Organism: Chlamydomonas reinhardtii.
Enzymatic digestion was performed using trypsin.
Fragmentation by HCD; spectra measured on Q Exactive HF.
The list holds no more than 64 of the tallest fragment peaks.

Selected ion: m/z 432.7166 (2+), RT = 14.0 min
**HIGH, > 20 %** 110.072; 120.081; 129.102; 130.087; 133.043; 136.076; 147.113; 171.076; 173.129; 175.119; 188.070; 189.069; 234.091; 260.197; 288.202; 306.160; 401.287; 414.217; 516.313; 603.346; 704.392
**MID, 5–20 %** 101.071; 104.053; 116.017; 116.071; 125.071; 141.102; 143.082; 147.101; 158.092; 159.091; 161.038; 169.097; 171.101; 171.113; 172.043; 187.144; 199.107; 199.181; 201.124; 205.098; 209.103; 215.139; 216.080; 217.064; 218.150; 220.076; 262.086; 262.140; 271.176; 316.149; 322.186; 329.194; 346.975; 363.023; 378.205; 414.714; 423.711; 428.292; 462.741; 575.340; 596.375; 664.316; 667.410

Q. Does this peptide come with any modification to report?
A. Yes - carbamidomethylation on C1.

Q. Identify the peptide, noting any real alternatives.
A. C[Carbamidomethyl]TSDLLR, firm

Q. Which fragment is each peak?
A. 133.043 = a1; 158.092 = y1-NH3; 175.119 = y1; 234.091 = a2; 262.086 = b2; 271.176 = y2-NH3; 288.202 = y2; 316.149 = internal SDL; 401.287 = y3; 423.711 = precursor-H2O^2; 516.313 = y4; 603.346 = y5; 704.392 = y6

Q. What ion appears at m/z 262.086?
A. The ion at m/z 262.086 is b2, corresponding to the first 2 residues (CT), charge 1+.

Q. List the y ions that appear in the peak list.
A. y1, y2, y3, y4, y5 and y6.

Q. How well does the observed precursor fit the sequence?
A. The calculated m/z is 432.7158, so the error is +1.8 ppm.